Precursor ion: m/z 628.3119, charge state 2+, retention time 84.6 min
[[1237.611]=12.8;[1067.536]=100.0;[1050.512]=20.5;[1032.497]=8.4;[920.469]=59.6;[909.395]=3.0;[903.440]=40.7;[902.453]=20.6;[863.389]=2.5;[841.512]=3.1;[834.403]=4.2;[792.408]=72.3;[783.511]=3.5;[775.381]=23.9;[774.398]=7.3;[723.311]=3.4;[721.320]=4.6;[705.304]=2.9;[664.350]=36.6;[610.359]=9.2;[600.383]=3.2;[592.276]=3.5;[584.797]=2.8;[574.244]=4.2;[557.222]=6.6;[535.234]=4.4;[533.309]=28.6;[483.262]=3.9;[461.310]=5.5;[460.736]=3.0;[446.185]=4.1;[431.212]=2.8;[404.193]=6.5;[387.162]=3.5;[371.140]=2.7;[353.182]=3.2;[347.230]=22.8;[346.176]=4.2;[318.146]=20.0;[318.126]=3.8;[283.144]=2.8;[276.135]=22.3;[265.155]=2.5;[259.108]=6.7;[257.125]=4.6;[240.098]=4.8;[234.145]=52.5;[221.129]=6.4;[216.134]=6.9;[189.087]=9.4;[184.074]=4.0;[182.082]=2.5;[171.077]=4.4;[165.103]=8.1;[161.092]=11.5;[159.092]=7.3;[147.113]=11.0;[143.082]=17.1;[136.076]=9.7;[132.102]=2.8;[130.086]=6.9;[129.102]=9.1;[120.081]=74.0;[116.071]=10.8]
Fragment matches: 147.113 y1, 234.145 y2, 347.230 y3, 533.309 y4, 664.350 y5, 792.408 y6, 920.469 y7, 460.736 y7++, 1067.536 y8, 584.797 y9++, 189.087 b2, 592.276 b5, 723.311 b6, 909.395 b7, 129.102 y1-H2O, 130.086 y1-NH3, 216.134 y2-H2O, 774.398 y6-H2O, 775.381 y6-NH3, 902.453 y7-H2O, 903.440 y7-NH3, 1050.512 y8-NH3, 171.077 b2-H2O, 318.146 b3-H2O, 705.304 b6-H2O, 161.092 a2, 257.125 int(QQ), 276.135 int(FQ), 318.126 int(MW), 404.193 int(FQQ), 431.212 int(MWI), 446.185 int(QMW), 535.234 int(FQQM), 574.244 int(QQMW), 120.081 Imm-F, 159.092 Imm-W
Best candidate: STFQQMWISK, high, 99%
Modified residues: none; Theoretical neutral mass: 1254.6067 Da; Mass error: +2.0 ppm; Backbone bonds with an ion: 9 of 9; Measured neutral mass: 1254.609 Da; Order not fixed by the main ion series: none

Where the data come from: This one is from Homo sapiens. Sample conditions: material: primary tumor tissue (colon); clinical group: colorectal adenocarcinoma; extract: HLA class I peptides (W6/32 immunoprecipitation). The peptides were analyzed without enzymatic digestion. Tandem mass spectra were obtained on Orbitrap Ascend.